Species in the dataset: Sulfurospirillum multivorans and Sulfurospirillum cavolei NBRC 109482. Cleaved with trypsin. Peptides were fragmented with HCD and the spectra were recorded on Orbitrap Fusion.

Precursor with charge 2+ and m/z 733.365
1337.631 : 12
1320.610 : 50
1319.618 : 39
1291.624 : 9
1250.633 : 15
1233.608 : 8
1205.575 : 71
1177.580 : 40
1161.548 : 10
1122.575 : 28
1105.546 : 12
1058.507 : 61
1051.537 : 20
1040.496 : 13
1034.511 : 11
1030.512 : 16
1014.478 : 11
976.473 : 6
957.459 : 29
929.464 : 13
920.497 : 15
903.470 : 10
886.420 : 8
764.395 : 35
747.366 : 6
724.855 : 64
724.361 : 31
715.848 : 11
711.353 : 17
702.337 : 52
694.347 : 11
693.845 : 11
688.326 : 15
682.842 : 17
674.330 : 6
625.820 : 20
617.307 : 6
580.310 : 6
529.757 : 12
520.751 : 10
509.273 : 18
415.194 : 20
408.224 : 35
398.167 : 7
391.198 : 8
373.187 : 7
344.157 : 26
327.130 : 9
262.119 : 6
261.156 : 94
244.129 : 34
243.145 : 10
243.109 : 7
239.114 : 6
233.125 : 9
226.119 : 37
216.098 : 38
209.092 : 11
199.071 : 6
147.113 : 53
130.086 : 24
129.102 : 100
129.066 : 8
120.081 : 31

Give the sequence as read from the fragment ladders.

The precursor sits at m/z 733.365 with charge 2+, so the neutral mass is 1464.715 Da.

Beginning at water plus a proton (19.018), read the y ions from the C-terminus:
y1 147.113: +128.095 = K
y2 261.156: +114.043 = N
y3 408.224: +147.068 = F
y4 509.273: +101.049 = T
y5 580.310: +71.037 = A
y7 764.395: +184.085 = perhaps P + S (order unknown)
y8 920.497: +156.102 = R
y9 1051.537: +131.040 = M
y10 1122.575: +71.038 = A
y11 1250.633: +128.058 = Q
Whole peptide (MH+) minus the last y ion: 215.09 = perhaps N + T, or Q + S (order unknown)

b series, N-terminal end first, starting from the mass of a proton (1.007):
b2 216.098: +215.091 = perhaps N + T, or Q + S (order unknown)
b3 344.157: +128.059 = Q
b4 415.194: +71.037 = A
b6 702.337: +287.143 = perhaps M + R, or T + W (order unknown)
b8 886.420: +184.083 = perhaps P + S (order unknown)
b9 957.459: +71.039 = A
b10 1058.507: +101.048 = T
b11 1205.575: +147.068 = F
b12 1319.618: +114.043 = N
Interval from the last b ion to the full peptide (MH+ less H2O): 128.09 = K

Together the steps give [gap 215.091]QAMR[gap 184.083]ATFNK, with each open stretch written as its mass.

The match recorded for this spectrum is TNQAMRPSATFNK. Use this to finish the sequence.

TN accounts for the 215.091 gap (calc. 215.091).
PS accounts for the 184.083 gap (calc. 184.085).
Total: 1464.714 Da calculated, 1464.715 Da from the precursor.

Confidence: near certain
Identified fragments: 120.081 -> F immonium | 129.102 -> y(1)-H2O | 130.086 -> y(1)-NH3 | 147.113 -> y(1) | 199.071 -> b(2)-NH3 | 216.098 -> b(2) | 243.109 -> internal NQ | 243.145 -> y(2)-H2O | 244.129 -> y(2)-NH3 | 261.156 -> y(2) | 262.119 -> internal FN | 327.130 -> b(3)-NH3 | 344.157 -> b(3) | 391.198 -> y(3)-NH3 | 398.167 -> b(4)-NH3 | 408.224 -> y(3) | 415.194 -> b(4) | 509.273 -> y(4) | 520.751 -> b(10)-H2O++ | 529.757 -> b(10)++ | 580.310 -> y(5) | 617.307 -> y(11)-NH3++ | 625.820 -> y(11)++ | 674.330 -> y(12)-NH3++ | 682.842 -> y(12)++ | 702.337 -> b(6) | 724.361 -> parent-H2O++ | 724.855 -> parent-NH3++ | 747.366 -> y(7)-NH3 | 764.395 -> y(7) | 886.420 -> b(8) | 903.470 -> y(8)-NH3 | 920.497 -> y(8) | 929.464 -> a(9) | 957.459 -> b(9) | 1030.512 -> a(10) | 1034.511 -> y(9)-NH3 | 1040.496 -> b(10)-H2O | 1051.537 -> y(9) | 1058.507 -> b(10) | 1105.546 -> y(10)-NH3 | 1122.575 -> y(10) | 1177.580 -> a(11) | 1205.575 -> b(11) | 1233.608 -> y(11)-NH3 | 1250.633 -> y(11) | 1291.624 -> a(12) | 1319.618 -> b(12)